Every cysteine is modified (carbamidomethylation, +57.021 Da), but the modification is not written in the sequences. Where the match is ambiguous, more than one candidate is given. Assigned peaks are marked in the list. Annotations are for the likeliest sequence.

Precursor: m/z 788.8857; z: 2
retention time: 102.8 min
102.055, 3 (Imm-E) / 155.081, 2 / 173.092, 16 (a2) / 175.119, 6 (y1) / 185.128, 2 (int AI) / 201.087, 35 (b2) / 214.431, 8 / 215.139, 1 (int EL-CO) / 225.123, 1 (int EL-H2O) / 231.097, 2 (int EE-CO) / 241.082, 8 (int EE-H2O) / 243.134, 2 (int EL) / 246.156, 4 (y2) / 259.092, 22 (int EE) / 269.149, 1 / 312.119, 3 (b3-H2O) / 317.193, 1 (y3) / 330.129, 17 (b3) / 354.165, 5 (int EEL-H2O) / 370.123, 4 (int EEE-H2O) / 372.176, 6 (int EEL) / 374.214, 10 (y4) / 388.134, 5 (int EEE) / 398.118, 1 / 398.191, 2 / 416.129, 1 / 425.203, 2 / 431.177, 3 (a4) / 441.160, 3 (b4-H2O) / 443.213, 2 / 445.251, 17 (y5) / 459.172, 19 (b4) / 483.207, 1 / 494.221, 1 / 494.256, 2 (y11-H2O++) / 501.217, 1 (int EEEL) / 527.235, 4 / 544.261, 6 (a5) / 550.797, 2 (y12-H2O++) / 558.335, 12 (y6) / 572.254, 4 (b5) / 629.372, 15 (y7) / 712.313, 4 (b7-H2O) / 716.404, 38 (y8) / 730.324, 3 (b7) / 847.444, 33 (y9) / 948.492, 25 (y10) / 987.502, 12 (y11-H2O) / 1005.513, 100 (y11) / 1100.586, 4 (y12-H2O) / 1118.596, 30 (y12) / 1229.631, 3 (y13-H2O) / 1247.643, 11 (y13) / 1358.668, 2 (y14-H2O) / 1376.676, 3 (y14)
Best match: AEEELGTMSAIAGAAR (99%)
Monoisotopic mass: 1575.7563 Da
Explained intensity: 95%
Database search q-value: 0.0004

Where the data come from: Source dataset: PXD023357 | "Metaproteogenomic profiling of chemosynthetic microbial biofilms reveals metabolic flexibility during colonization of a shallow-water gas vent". Sample conditions: organism: microbial mat metagenome (Epsilon- and Gammaproteobacteria); material: filamentous microbial biofilm; setting: shallow-water marine gas vent, about 3 m depth; extract: total protein, Laemmli buffer and urea, in-gel trypsin digest; method: label-free nanoLC-MS/MS, C18, Q Exactive HF, data-dependent acquisition. Digestion of the proteins employed trypsin.